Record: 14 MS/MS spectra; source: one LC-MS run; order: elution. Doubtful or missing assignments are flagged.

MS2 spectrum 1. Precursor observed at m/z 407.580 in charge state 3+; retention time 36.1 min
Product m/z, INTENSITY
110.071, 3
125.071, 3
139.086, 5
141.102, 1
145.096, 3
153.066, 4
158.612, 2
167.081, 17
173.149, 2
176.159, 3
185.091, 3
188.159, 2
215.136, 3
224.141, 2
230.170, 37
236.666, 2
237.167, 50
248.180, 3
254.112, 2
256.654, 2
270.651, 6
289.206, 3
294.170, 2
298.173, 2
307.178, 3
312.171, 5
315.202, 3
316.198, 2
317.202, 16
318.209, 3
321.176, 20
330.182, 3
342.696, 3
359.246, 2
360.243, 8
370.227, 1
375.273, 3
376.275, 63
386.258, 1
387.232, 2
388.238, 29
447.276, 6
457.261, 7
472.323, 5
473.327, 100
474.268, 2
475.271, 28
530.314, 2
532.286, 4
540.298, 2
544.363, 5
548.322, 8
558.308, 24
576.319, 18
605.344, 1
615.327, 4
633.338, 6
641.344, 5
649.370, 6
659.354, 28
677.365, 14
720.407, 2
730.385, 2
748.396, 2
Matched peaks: y2 473.327, y1 376.275, y2²⁺ 237.167, cleaved tag 230.170, b1 317.202, a1 289.206, y1-NH3 359.246
Possible peptides:
1. [TMT6plex]-SGVC[Carbamidomethyl]IPK[TMT6plex] isolated at M+2	60%
2. something unlisted	40%
Neutral mass: 1219.718 Da (M+2 peak)

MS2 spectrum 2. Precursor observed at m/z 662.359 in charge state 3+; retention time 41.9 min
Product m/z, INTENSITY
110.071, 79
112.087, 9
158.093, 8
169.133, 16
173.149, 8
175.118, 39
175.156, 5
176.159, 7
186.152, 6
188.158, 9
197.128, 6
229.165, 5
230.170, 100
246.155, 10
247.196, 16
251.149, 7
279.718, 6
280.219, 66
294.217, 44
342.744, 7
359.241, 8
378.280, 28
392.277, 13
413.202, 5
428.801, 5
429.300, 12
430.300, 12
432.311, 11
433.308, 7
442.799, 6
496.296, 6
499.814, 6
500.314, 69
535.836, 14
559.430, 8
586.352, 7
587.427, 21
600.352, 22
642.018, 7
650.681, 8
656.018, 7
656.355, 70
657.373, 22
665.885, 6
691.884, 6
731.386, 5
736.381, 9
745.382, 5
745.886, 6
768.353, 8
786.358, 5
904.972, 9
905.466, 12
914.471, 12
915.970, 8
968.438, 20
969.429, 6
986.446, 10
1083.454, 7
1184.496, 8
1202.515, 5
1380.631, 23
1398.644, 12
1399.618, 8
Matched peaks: cleaved tag 230.170, imm(H) 110.071, prec-H2O³⁺ 656.355, b5²⁺ 500.314, b1²⁺ 294.217, y1 175.118, y12-H2O 1380.631, b8²⁺ 657.373, b7²⁺ 600.352, b1 587.427, y8-H2O 968.438, int PV-CO 169.133, b6²⁺ 535.836, b3²⁺ 392.277, y12 1398.644, y8 986.446, y2 246.155, imm(R-NH3) 112.087, a1 559.430, y1-NH3 158.093, y10-H2O 1184.496, y3 359.241, y9-H2O 1083.454, b2²⁺ 342.744, int PV 197.128, y8-NH3 969.429, b4²⁺ 442.799, y6 786.358, y10 1202.515, int PVTD 413.202
Possible peptides:
1. [TMT6plex]-K[TMT6plex]PVTDAENC[Carbamidomethyl]H[Oxidation]LAR	70%
2. something unlisted	30%
Neutral mass: 1984.055 Da

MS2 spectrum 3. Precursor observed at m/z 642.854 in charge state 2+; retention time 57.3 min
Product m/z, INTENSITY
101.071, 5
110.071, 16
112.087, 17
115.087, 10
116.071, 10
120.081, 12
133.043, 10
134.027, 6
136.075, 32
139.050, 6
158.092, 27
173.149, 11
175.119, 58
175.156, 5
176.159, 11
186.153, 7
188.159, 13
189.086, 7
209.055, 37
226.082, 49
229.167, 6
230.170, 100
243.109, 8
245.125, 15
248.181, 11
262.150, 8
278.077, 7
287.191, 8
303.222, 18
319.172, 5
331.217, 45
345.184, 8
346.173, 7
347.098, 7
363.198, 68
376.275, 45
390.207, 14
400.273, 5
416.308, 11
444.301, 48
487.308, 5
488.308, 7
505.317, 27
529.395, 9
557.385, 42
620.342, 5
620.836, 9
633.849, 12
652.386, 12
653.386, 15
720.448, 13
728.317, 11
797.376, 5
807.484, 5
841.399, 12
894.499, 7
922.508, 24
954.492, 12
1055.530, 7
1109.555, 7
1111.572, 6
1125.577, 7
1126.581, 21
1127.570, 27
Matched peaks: cleaved tag 230.170, y3 363.198, y1 175.119, b2 444.301, b1 331.217, b3 557.385, imm(Y) 136.075, y1-NH3 158.092, b6 922.508, a1 303.222, imm(R-NH3) 112.087, y2-NH3 245.125, b4 720.448, y8 954.492, prec-H2O²⁺ 633.849, y7 841.399, a2 416.308, y6 728.317, a3 529.395, y2 262.150, y3-H2O 345.184, int TS 189.086, y3-NH3 346.173, b5 807.484
Possible peptides:
1. [TMT6plex]-TLIYSDTSR	75%
2. something unlisted	25%
Neutral mass: 1283.693 Da

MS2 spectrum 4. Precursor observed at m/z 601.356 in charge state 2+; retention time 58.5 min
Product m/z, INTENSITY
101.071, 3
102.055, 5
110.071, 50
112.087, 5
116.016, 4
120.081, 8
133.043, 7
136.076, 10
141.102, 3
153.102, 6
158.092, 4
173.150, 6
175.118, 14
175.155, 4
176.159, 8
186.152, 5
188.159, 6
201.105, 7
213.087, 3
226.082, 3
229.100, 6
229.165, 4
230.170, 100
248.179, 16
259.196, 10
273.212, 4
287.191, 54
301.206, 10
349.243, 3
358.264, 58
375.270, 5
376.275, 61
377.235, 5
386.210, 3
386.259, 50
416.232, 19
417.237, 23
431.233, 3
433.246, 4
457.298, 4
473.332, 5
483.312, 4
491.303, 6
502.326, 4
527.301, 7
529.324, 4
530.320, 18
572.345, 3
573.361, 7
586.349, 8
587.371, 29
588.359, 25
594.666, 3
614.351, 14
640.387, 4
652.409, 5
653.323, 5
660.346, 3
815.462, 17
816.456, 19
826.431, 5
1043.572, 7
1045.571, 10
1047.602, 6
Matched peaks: cleaved tag 230.170, y1 376.275, a2 358.264, b1 287.191, b2 386.259, y3 588.359, b4 614.351, a1 259.196, y2 491.303, b6 826.431, b3 483.312
Possible peptides:
1. [TMT6plex]-GVPMPN[Deamidated]K[TMT6plex]	99%
Neutral mass: 1200.697 Da

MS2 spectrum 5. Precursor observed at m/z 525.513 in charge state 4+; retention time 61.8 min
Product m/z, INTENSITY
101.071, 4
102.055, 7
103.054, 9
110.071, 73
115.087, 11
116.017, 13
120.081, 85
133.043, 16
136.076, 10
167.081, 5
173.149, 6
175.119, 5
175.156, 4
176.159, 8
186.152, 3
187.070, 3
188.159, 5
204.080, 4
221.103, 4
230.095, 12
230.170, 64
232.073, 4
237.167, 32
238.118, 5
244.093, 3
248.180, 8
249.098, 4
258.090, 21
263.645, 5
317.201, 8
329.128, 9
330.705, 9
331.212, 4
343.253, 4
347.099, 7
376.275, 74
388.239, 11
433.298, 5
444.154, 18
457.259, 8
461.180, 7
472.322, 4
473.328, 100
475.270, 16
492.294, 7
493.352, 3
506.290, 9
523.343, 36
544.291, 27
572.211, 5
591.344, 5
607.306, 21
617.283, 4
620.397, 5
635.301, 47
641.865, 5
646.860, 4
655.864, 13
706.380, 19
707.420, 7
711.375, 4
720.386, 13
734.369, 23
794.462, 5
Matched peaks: y2 473.328, imm(F) 120.081, y1 376.275, cleaved tag 230.170, b4 635.301, y2²⁺ 237.167, b5 734.369, int PC[Carbamidomethyl] 258.090, a4 607.306, int PC[Carbamidomethyl]AD 444.154, imm(C(cam)) 133.043, b3 475.270, int PC[Carbamidomethyl]-CO 230.095, b2 388.239, int PC[Carbamidomethyl]A 329.128, b3-H2O 457.259, b1 317.201, int C[Carbamidomethyl]AD 347.099, y3 620.397, int PC[Carbamidomethyl]ADQ 572.211, y5 794.462, int C[Carbamidomethyl]A-CO 204.080, int C[Carbamidomethyl]A 232.073, imm(Q) 101.071, int DQ 244.093, int AD 187.070
Possible peptides:
1. [TMT6plex]-SASC[Carbamidomethyl]VPC[Carbamidomethyl]ADQSSFPK[TMT6plex]	99%
Neutral mass: 2098.023 Da
Specificity: one end was not made by the enzyme

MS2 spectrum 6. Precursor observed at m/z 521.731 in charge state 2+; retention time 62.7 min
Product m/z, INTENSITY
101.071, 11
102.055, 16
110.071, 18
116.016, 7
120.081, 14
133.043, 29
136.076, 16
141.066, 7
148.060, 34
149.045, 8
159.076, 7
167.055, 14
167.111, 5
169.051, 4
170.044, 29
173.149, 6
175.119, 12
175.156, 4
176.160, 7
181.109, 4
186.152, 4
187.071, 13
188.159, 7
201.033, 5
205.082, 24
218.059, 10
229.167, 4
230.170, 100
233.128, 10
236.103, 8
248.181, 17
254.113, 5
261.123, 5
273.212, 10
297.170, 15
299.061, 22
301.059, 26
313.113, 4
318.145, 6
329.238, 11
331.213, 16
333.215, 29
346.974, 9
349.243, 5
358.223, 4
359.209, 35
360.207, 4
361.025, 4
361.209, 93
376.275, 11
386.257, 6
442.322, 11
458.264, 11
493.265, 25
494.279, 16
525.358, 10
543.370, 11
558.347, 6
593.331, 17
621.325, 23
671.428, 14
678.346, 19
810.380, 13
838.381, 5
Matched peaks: cleaved tag 230.170, b1 361.209, y1 148.060, imm(C(cam)) 133.043, a1 333.215, y2 205.082, b3 621.325, b4 678.346, a3 593.331, imm(E) 102.055, imm(Y) 136.076, y2-H2O 187.071, a5 810.380, b2 458.264, int PYG 318.145, b5 838.381
Possible peptides:
1. [TMT6plex]-MPYGC[Carbamidomethyl]GE	98%
Neutral mass: 1041.447 Da
Specificity: one end was not made by the enzyme

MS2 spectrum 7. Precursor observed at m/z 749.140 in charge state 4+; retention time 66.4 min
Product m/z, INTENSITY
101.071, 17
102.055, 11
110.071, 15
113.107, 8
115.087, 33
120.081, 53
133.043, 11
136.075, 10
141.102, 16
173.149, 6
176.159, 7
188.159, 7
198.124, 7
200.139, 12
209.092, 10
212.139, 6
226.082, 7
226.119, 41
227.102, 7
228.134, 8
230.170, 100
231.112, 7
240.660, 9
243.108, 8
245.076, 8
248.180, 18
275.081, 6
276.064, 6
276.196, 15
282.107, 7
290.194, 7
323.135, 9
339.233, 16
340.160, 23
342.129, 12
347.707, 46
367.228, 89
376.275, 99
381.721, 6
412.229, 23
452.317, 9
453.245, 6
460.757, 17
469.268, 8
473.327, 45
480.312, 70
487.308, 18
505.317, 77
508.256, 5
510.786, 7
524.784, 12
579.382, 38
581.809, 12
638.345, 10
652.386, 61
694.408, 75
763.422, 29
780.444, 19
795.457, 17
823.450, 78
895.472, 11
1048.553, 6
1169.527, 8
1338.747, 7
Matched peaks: cleaved tag 230.170, y1 376.275, y5 823.450, y4 694.408, imm(F) 120.081, y4²⁺ 347.707, int PGQG 340.160, y5²⁺ 412.229, imm(Q) 101.071, y6²⁺ 460.757, y7²⁺ 524.784, imm(E) 102.055, imm(C(cam)) 133.043, imm(Y) 136.075, int GQG 243.108, y7 1048.553
Possible peptides:
1. [TMT6plex]-SC[Carbamidomethyl]K[TMT6plex]YYSC[Carbamidomethyl]PPGQGVQPEGNFK[TMT6plex] isolated at M+3	60%
2. something unlisted	40%
Neutral mass: 2992.531 Da (M+3 peak)

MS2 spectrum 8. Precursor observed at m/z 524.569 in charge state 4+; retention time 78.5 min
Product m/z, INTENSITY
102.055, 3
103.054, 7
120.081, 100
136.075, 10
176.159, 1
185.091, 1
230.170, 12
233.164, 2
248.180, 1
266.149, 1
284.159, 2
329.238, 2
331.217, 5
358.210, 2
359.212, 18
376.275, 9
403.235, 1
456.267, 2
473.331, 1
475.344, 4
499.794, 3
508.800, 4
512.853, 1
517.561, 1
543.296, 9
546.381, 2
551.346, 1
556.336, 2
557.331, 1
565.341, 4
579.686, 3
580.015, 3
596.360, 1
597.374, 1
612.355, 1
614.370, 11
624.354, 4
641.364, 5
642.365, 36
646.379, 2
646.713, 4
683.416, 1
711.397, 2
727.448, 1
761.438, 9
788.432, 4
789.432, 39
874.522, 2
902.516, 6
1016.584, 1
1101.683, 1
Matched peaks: cleaved tag 230.170, b4 614.370, y1 376.275, imm(E) 102.055, y8²⁺ 683.416, b4-H2O 596.360, b5 727.448, b8 1016.584
Possible peptides:
1. [TMT6plex]-LAEALTTSQNK[TMT6plex]TK[TMT6plex] isolated at M+3	20%
2. [TMT6plex]-LAEALTTSQN[Deamidated]K[TMT6plex]TK[TMT6plex] isolated at M+2	10%
3. something unlisted	70%
Either deamidation, or the instrument picked a heavier isotope.
Neutral mass: 2094.247 Da (M+3 peak)

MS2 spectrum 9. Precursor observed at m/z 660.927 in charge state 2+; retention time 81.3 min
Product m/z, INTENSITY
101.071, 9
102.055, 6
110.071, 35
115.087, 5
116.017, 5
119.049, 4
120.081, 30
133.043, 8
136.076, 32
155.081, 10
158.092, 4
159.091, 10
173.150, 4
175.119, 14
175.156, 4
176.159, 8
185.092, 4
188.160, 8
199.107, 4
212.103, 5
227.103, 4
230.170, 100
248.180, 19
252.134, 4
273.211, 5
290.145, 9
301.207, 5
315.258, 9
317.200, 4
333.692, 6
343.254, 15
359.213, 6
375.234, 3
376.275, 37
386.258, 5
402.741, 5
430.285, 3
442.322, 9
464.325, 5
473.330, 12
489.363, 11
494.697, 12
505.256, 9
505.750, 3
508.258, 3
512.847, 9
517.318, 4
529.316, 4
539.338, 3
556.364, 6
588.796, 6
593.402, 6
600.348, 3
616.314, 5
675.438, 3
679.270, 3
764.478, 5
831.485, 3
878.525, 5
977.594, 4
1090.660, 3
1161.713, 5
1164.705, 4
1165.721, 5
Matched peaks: cleaved tag 230.170, y1 376.275, imm(F) 120.081, b1 343.254, y2 489.363, a1 315.258, imm(Q) 101.071, b2 442.322, b3 556.364, y5 878.525, y4 764.478, y6 977.594, b3-NH3 539.338, b5 831.485
Possible peptides:
1. [TMT6plex]-LVNFQLK[TMT6plex] isolated at M+1	95%
Neutral mass: 1319.839 Da (M+1 peak)

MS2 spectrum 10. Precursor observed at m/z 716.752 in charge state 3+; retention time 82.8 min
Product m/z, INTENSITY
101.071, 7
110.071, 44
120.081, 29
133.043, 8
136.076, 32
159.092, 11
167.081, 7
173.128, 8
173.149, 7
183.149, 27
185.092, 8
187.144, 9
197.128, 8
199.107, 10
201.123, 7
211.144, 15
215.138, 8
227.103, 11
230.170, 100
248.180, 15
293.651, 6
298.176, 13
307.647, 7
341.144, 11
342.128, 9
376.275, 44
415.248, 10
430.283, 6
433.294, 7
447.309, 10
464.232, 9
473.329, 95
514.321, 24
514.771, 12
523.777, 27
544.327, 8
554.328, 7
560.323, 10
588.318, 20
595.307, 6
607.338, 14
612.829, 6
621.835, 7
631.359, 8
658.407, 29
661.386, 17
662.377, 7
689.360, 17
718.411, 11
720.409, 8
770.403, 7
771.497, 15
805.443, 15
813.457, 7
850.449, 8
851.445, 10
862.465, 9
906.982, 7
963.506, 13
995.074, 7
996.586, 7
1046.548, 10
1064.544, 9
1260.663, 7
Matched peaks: cleaved tag 230.170, y1 376.275, y5 805.443, y4 718.411, imm(W) 159.092, y2 447.309, y2-NH3 430.283
Possible peptides:
1. [TMT6plex]-MK[TMT6plex]PVWRSSC[Propionamide]PAK[TMT6plex]	40%
2. something unlisted	60%
Neutral mass: 2147.234 Da

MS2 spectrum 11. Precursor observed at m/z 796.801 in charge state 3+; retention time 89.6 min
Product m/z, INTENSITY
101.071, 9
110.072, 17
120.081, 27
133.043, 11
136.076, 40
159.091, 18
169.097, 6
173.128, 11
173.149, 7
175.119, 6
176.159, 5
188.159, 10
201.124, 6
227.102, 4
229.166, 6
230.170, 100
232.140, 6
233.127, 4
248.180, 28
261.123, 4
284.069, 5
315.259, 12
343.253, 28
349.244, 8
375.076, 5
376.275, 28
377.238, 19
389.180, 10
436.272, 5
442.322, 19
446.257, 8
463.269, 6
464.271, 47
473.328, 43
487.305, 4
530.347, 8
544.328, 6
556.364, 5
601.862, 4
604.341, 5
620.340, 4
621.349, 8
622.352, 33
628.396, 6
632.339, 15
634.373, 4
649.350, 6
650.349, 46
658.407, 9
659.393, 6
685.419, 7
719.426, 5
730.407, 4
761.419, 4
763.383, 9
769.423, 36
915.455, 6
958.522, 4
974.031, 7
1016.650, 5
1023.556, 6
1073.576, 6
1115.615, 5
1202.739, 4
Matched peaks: cleaved tag 230.170, y2 473.328, b1 343.253, y1 376.275, b2 442.322, imm(W) 159.091, a1 315.259, y7²⁺ 658.407, b4 685.419, y13²⁺ 974.031, b8 1073.576, int GEK[TMT6plex] 544.328, y14²⁺ 1023.556, b3 628.396, y5 1016.650, b13²⁺ 958.522, y6²⁺ 601.862, y6 1202.739, int WGEK[TMT6plex] 730.407
Possible peptides:
1. [TMT6plex]-LVWGVSSDLWGEK[TMT6plex]PK[TMT6plex]	99%
Neutral mass: 2387.381 Da
Specificity: one end was not made by the enzyme

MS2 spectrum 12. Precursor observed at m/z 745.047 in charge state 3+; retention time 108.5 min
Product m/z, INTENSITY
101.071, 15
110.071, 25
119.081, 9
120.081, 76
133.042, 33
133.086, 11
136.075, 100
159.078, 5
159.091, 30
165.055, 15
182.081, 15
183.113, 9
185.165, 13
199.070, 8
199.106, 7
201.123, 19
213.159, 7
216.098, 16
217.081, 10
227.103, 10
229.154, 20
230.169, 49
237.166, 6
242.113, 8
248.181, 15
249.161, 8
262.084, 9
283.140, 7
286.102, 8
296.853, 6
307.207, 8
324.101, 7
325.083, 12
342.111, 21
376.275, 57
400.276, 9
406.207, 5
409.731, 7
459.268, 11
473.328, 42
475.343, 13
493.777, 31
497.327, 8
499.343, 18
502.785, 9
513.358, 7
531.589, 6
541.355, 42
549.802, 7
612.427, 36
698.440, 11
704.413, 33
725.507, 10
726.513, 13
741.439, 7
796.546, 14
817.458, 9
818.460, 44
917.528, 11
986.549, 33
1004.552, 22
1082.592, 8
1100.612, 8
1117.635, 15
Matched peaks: imm(Y) 136.075, cleaved tag 230.169, b5 818.460, b3 541.355, b7-H2O 986.549, b4 704.413, imm(C(cam)) 133.042, b7 1004.552, y2 342.111, b8 1117.635, y1 182.081, b6 917.528, a2 400.276, b8-NH3 1100.612, a3 513.358, y2-H2O 324.101
Possible peptides:
1. [TMT6plex]-PTLYNVSLVLSDTASTC[Carbamidomethyl]Y	90%
Neutral mass: 2232.119 Da

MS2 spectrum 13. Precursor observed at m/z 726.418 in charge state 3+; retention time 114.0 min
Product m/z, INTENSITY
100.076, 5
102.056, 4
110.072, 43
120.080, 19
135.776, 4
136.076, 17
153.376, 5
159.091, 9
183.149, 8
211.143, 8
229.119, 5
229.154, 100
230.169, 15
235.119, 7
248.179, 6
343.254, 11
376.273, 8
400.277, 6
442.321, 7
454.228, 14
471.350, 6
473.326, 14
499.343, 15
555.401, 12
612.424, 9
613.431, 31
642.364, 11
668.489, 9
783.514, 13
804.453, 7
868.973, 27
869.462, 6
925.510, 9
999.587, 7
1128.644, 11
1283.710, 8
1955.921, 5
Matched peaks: y2 229.154, imm(H) 110.072, b13²⁺ 868.973, imm(F) 120.080, cleaved tag 230.169, int PLNE 454.228, b5 783.514, b3 555.401, b1 343.254, b8-H2O 1128.644, b9²⁺ 642.364, b4 668.489, b14²⁺ 925.510, b9 1283.710, y2-H2O 211.143, b12²⁺ 804.453, b7 999.587, int HP 235.119, b2 442.321, int LD 229.119, imm(E) 102.056
Possible peptides:
1. [TMT6plex]-IVLLDESFHPLNELVPL	99%
Neutral mass: 2176.232 Da
Specificity: one end was not made by the enzyme

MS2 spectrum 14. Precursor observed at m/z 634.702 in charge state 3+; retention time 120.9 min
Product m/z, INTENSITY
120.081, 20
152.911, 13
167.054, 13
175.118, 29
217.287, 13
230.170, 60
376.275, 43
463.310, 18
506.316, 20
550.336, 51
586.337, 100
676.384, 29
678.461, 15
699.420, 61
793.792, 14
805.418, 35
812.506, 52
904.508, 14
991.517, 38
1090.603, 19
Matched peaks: b3 586.337, b4 699.420, cleaved tag 230.170, b5 812.506, y9 991.517, y7 805.418, y1 175.118, y10 1090.603
Possible peptides:
1. [TMT6plex]-LQDILVSVE[Methyl]SMVIGR	60%
2. [TMT6plex]-LQDILVSVESMVIGR[Methyl]	10%
3. something unlisted	30%
The doubt is over which residue is modified.
Neutral mass: 1901.084 Da

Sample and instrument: Derived from Bos taurus. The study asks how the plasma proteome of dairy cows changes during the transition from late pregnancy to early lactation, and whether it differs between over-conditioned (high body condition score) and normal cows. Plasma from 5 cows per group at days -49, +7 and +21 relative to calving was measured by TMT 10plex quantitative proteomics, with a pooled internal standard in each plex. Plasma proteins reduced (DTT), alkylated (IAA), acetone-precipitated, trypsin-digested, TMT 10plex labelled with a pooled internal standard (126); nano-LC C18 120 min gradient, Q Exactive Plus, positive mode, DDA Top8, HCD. Recorded for this sample: strain: Holstein; material: blood plasma. The protein sample was treated with trypsin for digestion. Acquired on Q Exactive Plus.